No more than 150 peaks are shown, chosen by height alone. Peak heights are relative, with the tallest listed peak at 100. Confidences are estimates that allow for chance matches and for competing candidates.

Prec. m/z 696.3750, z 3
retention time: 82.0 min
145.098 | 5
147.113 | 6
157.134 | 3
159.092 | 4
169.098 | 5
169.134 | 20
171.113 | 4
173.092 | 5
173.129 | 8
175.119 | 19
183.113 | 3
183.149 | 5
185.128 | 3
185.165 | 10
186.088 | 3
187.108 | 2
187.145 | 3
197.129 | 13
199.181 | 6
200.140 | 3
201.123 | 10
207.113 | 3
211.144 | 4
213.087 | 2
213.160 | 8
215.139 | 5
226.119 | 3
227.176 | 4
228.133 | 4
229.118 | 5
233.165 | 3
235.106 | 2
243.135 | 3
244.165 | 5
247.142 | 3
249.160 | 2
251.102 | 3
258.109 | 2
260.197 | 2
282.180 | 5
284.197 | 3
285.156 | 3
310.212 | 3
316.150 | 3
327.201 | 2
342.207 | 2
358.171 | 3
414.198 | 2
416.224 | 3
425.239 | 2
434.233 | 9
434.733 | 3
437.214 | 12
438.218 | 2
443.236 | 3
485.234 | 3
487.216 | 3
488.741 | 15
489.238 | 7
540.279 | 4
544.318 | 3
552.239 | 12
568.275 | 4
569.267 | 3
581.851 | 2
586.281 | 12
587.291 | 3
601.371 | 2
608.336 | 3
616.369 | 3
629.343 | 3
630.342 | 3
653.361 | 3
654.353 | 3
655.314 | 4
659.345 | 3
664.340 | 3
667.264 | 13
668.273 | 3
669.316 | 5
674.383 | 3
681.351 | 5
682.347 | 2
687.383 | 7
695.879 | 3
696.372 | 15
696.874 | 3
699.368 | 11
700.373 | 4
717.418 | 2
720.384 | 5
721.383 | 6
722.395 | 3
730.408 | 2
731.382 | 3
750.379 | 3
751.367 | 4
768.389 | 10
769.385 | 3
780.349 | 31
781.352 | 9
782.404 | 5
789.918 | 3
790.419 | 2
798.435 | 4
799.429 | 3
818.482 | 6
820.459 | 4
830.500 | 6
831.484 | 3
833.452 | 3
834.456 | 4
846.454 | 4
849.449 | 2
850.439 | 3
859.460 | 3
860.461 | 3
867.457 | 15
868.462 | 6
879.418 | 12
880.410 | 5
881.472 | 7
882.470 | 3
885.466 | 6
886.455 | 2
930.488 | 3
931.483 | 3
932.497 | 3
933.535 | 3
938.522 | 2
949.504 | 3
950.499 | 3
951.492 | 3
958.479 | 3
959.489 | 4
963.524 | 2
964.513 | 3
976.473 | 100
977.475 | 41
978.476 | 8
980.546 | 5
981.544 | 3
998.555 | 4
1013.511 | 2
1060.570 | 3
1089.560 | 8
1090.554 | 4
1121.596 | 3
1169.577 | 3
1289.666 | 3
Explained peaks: 145.098 a2, 169.098 internal-VS-H2O, 169.134 internal-PV-CO, 173.092 b2, 173.129 internal-SL-CO, 175.119 y1, 183.113 internal-SL-H2O, 183.149 internal-LP-CO, 185.165 internal-VI-CO, 186.088 internal-GQ, 187.108 internal-VS, 197.129 internal-PV, 199.181 internal-LL-CO, 201.123 internal-SL, 211.144 internal-LP, 213.160 internal-VI, 227.176 internal-LL, 229.118 internal-EV, 258.109 internal-QE, 310.212 internal-LPV, 358.171 b4, 414.198 internal-GQEV, 425.239 internal-PVLD, 437.214 y3, 438.218 y3+i, 487.216 b5, 488.741 y8^2, 489.238 y8^2+i, 552.239 y4, 568.275 b6-H2O, 586.281 b6, 667.264 y5, 668.273 y5+i, 681.351 b7-H2O, 696.372 p^3, 699.368 b7, 700.373 b7+i, 780.349 y6, 781.352 y6+i, 798.435 b8, 867.457 b9-H2O, 868.462 b9-H2O+i, 879.418 y7, 885.466 b9, 949.504 y17-NH3^2, 976.473 y8, 977.475 y8+i, 978.476 y8+2i, 980.546 b10-H2O, 981.544 b10-H2O+i, 998.555 b10, 1089.560 y9, 1090.554 y9+i, 1289.666 y11
Proposed peptide: TAGQEVIVSLLPVLDDFDR, probability 99%
Modifications: none; Formula: C93H151N23O31; Calculated monoisotopic mass: 2086.0946 Da; Precursor error: +4.1 ppm; Matched intensity: 62%; Backbone bonds with an ion: 15 of 18; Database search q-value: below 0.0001; Residues the ladder does not order: T1-A2, G3-Q4, F17-D18

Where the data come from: In terms of species, the sample is from Maribacter sp. MAR_2009_72. Experimental condition: strain: MAR_2009_72 (DSM 29384); material: cells; medium: HaHa_100V with 0.3 g/L casamino acids; treatment: galactose; dose: 2 g/L; time: harvest at OD600 0.25. The protein sample was treated with trypsin for digestion. MS2 spectra: HCD, acquired on Q Exactive HF.